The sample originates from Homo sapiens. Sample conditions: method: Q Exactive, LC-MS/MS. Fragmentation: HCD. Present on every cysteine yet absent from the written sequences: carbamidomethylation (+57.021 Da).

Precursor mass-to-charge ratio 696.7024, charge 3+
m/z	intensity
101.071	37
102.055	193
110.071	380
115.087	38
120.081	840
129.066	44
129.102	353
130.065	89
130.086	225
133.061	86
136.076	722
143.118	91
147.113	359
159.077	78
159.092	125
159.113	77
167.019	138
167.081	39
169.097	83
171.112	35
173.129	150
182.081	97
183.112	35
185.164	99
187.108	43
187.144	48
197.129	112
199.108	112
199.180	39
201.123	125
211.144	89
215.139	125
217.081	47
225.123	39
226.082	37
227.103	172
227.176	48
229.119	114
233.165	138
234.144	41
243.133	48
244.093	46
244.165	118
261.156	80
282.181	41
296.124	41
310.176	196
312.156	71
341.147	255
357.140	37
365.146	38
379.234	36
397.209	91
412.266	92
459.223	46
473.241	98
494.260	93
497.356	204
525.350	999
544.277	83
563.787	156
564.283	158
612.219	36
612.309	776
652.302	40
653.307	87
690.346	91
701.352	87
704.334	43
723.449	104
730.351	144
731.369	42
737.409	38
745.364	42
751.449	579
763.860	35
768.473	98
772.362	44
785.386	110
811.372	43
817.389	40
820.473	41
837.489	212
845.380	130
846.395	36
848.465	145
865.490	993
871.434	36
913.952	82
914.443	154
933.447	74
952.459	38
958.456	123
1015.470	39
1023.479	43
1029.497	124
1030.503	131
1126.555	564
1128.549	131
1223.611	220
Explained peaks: 102.055: imm(E), 129.102: y1-H2O, 130.086: y1-NH3, 136.076: imm(Y), 147.113: y1, 159.092: imm(W), 169.097: PA internal, 199.108: PE-CO internal, 201.123: ID-CO internal, 211.144: LP internal, 226.082: EN-H2O internal, 227.103: PE internal, 229.119: ID internal, 244.093: EN internal, 282.181: ALP internal, 310.176: y2, 341.147: PEN internal, 379.234: PPAI internal, 397.209: PAID internal, 412.266: b4, 473.241: y3, 494.260: PPAID internal, 497.356: a5, 525.350: b5, 544.277: y4, 563.787: y9²⁺, 612.309: y10²⁺, 723.449: a7, 730.351: y5, 751.449: b7, 837.489: a8, 845.380: y6, 848.465: b8-NH3, 865.490: b8, 958.456: y7, 1029.497: y8, 1030.503: y8 M+1, 1126.555: y9, 1223.611: y10
Sequences that fit: {"RLAALPENPPAIDWAYYK": 0.99}
Modifications: none; Molecular formula: C99H146N24O26; Calculated mass: 2087.0840 Da; Precursor error: +0.7 ppm; Intensity explained: 64%; Protein match: ATP synthase peripheral stalk subunit d, mitochondrial (ATP5PD, O75947); Location: 41-58; Observed mass: 2087.085 Da; Order not fixed by the main ion series: R1-A4, P6-E7